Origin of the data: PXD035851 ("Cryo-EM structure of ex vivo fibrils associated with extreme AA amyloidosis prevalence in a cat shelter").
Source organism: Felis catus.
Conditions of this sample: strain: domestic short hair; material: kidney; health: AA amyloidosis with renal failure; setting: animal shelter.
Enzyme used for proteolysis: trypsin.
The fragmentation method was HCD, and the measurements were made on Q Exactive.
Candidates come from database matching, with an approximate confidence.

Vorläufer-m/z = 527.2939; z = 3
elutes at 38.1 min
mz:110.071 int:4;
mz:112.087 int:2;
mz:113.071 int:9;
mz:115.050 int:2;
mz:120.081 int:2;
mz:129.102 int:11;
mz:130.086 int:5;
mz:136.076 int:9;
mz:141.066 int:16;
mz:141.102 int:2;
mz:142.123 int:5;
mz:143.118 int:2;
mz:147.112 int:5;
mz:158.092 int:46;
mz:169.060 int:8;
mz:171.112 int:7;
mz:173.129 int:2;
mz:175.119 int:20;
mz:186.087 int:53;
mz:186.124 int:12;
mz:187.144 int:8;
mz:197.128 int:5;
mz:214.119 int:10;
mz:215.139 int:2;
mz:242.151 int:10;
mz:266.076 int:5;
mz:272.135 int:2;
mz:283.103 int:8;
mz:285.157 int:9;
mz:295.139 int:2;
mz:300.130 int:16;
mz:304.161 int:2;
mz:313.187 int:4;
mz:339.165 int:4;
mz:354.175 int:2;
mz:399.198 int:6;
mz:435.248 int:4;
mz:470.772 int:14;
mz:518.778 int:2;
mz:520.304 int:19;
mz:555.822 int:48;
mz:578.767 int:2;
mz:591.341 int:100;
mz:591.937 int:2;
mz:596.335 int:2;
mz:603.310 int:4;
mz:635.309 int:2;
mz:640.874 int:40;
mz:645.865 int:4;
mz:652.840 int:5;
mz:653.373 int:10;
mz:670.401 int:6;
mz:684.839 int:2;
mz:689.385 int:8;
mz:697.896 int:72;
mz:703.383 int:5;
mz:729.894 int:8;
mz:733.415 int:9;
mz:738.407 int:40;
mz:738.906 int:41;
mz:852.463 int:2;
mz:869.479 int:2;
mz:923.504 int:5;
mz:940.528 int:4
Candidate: NANVAAVAAQPLRER
Match confidence: confident, 99%
Alternatives: none in contention
PTMs: none
Calculated monoisotopic mass: 1578.8590 Da
Bond coverage: 11 of 14
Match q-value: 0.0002
Identified fragments:
y(11)^2: 591.341
y(13)^2: 697.896
b(2): 186.087
y(10)^2: 555.822
a(2): 158.092
y(12)^2: 640.874
y(1): 175.119
y(9)^2: 520.304
b(3): 300.130
y(8)^2: 470.772
internal NV-CO: 186.124
y(5)-NH3: 653.373
internal NV: 214.119
internal VAA: 242.151
y(14)^2: 733.415
internal ANV: 285.157
y(13)-NH3^2: 689.385
b(2)-NH3: 169.060
b(3)-NH3: 283.103
internal VA: 171.112
y(5): 670.401
b(4): 399.198
y(8)-NH3: 923.504
b(14)^2: 703.383
internal AAVA: 313.187
y(7)^2: 435.248
y(8): 940.528
R-NH3 immonium: 112.087
y(2): 304.161
y(7)-NH3: 852.463
internal VA-CO: 143.118
a(3): 272.135